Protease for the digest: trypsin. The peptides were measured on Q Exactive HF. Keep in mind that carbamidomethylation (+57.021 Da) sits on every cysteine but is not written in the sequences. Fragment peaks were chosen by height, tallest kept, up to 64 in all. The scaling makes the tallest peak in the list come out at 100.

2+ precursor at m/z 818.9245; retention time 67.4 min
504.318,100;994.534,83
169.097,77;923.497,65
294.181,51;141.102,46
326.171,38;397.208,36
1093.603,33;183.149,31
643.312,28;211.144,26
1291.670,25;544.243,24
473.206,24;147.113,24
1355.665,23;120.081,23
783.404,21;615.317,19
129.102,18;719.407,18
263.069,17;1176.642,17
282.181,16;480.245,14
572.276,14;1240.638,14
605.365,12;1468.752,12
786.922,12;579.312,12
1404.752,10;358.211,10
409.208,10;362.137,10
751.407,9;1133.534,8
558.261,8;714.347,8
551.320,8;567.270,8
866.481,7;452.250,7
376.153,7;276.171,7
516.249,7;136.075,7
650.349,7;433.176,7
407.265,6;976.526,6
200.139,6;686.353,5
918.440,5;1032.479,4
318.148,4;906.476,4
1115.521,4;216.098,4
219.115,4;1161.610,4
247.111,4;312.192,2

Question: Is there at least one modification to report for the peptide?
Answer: Yes. Modification entry: oxidation on M5.

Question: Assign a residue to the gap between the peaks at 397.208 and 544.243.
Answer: Between the peaks lies a gap of 147.035, matching methionine (M) with oxidation, for which the residue mass is 147.035.

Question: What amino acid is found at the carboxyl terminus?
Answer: That is lysine (K).

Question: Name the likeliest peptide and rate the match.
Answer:
  APLDM[Oxidation]VAGFNTPLFK - confident, 99%

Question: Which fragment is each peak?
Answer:
120.08 immonium F
129.10 y_1-H2O
141.10 a_2
147.11 y_1
169.10 b_2
183.15 int(PL-CO)
211.14 int(PL)
216.10 int(NT)
219.12 int(M[Oxidation]V-CO)
247.11 int(M[Oxidation]V)
263.07 int(DM[Oxidation])
276.17 y_2-H2O
282.18 b_3
294.18 y_2
312.19 int(TPL)
318.15 int(M[Oxidation]VA)
326.17 int(PLD)
358.21 int(PLF)
362.14 int(DM[Oxidation]V)
376.15 int(LDM[Oxidation])
397.21 b_4
407.27 y_3
433.18 int(DM[Oxidation]VA)
473.21 int(PLDM[Oxidation])
480.25 b_5-CH4SO
504.32 y_4
516.25 a_5
544.24 b_5
572.28 int(PLDM[Oxidation]V)
579.31 b_6-CH4SO
605.37 y_5
615.32 a_6
643.31 b_6
650.35 b_7-CH4SO
686.35 a_7
714.35 b_7
719.41 y_6
751.41 y_14-CH4SO^2+
783.40 y_14^2+
786.92 parent-CH4SO^2+
866.48 y_7
906.48 y_8-NH3
918.44 b_9
923.50 y_8
976.53 y_9-H2O
994.53 y_9
1032.48 b_10
1093.60 y_10
1115.52 b_11-H2O
1133.53 b_11
1176.64 y_11-CH4SO
1240.64 y_11
1291.67 y_12-CH4SO
1355.67 y_12
1404.75 y_13-CH4SO
1468.75 y_13

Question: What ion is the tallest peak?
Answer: At m/z 504.318 the ion is y_4, which denotes the last 4 residues (PLFK), charge 1+.

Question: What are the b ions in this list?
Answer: b2, b3, b4, b5, b6, b7, b9, b10 and b11.